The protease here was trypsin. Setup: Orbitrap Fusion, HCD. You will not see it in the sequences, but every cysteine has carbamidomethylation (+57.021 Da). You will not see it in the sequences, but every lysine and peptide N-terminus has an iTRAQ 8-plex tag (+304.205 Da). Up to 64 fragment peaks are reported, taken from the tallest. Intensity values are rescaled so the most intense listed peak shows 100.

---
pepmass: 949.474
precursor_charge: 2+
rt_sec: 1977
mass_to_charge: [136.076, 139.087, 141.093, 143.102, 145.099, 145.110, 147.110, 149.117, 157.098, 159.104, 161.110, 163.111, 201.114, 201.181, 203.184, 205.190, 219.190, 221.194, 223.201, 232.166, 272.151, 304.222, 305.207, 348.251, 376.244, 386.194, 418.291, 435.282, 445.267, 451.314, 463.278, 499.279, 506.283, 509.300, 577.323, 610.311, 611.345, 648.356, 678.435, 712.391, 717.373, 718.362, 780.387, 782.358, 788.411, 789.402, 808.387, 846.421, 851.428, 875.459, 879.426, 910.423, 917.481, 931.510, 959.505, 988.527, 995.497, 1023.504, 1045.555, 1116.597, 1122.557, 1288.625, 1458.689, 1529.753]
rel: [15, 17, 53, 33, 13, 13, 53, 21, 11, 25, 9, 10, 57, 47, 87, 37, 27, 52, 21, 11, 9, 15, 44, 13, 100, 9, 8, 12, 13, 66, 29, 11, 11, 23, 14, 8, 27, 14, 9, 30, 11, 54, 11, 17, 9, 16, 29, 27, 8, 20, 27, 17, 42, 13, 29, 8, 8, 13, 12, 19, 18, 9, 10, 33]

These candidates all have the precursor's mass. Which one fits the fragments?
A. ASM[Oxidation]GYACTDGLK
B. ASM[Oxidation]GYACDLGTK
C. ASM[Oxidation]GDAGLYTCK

Choice C, ASM[Oxidation]GDAGLYTCK.

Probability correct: 0.99
Assignments: 136.08 (imm(Y)) | 305.21 (tag ion) | 348.25 (a(1)) | 376.24 (b(1)) | 435.28 (a(2)) | 445.27 (b(2)-H2O) | 451.31 (y(1)) | 463.28 (b(2)) | 610.31 (b(3)) | 611.35 (y(2)) | 712.39 (y(3)) | 718.36 (b(5)-CH4SO) | 782.36 (b(5)) | 789.40 (b(6)-CH4SO) | 846.42 (b(7)-CH4SO) | 875.46 (y(4)) | 910.42 (b(7)) | 917.48 (precursor-CH4SO^2) | 959.51 (b(8)-CH4SO) | 988.53 (y(5)) | 1023.50 (b(8)) | 1045.56 (y(6)) | 1116.60 (y(7)) | 1122.56 (b(9)-CH4SO) | 1288.63 (y(9))